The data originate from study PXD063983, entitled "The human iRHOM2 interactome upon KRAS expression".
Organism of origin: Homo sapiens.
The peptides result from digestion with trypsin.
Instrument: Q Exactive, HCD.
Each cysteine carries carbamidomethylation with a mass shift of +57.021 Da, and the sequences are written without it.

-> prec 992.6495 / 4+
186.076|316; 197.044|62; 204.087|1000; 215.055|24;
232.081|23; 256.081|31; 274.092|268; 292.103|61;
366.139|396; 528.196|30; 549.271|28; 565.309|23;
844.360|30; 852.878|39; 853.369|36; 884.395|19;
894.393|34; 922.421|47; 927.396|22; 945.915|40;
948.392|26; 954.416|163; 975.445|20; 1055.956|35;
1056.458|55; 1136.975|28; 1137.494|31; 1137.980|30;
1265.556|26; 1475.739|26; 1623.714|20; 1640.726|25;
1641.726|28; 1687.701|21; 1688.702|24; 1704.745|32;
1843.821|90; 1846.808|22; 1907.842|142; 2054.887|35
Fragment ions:
y4 549.271
y7 948.392
y10 1265.556
y7-CH4SO 884.395
HexNAc-H2O oxonium 186.076
HexNAc oxonium 204.087
NeuAc-H2O oxonium 274.092
NeuAc oxonium 292.103
HexHexNAc oxonium 366.139
Hex2HexNAc oxonium 528.196
Y0++ 852.878
Y1++ 954.416
Y2++ 1055.956
Y3++ 1136.975
Y0 1704.745
Y1 1907.842
Y2++ 13C 1056.458
Peptide call: SN[+2262.8143]HTGFLHM[+15.9949]DCEIK
Conf.: 0.90
Other candidates: none close
Mods: an N-glycan of composition HexNAc5Hex5Fuc1NeuAc1 on N2 and oxidation on M9; Chemical formula: C158H251N27O86S2; Precursor mass error: +3.8 ppm; Intensity explained: 78%; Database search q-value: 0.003; Precursor neutral mass: 3966.569 Da; Order taken from the database: S1-T4, G5-L7, H8-D10, C11-K14